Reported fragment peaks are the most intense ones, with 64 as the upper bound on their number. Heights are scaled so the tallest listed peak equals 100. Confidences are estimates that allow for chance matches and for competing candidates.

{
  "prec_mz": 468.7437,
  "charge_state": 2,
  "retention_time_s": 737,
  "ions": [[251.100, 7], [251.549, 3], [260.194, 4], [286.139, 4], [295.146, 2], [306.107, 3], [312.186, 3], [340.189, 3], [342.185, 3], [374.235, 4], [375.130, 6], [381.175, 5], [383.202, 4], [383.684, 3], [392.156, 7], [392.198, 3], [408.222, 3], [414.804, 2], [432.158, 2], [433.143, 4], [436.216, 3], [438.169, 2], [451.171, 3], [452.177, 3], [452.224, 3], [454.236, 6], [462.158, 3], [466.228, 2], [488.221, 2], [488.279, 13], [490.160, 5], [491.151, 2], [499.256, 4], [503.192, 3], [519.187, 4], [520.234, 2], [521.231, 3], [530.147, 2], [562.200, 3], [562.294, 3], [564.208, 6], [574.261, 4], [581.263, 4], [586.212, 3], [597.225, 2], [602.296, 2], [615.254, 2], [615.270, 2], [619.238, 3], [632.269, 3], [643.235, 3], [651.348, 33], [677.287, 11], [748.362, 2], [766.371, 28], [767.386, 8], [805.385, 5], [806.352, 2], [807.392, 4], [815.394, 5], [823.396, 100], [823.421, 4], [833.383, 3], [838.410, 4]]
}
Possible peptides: {"LGDYNNLK": "99%"}
Modified residues: none; Formula: C41H65N11O14; Mass error: +1.7 ppm; Matched intensity: 55%; Residues whose order the peaks leave open: L7-K8
Labelled peaks: y7 (823.396); y5 (651.348); y6 (766.371); y4 (488.279); b6 (677.287); int. YNN (392.156); y7-H2O (805.385); y3 (374.235); y2 (260.194); b3 (286.139); y6^2+ (383.684); y6-H2O (748.362); y7-NH3 (806.352)

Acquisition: Organisms in this study: Pichia kudriavzevii and Pichia kluyveri. The sample: material: cells from culture; treatment: mono-culture. Proteins were cut into peptides with trypsin. The data come from timsTOF Pro.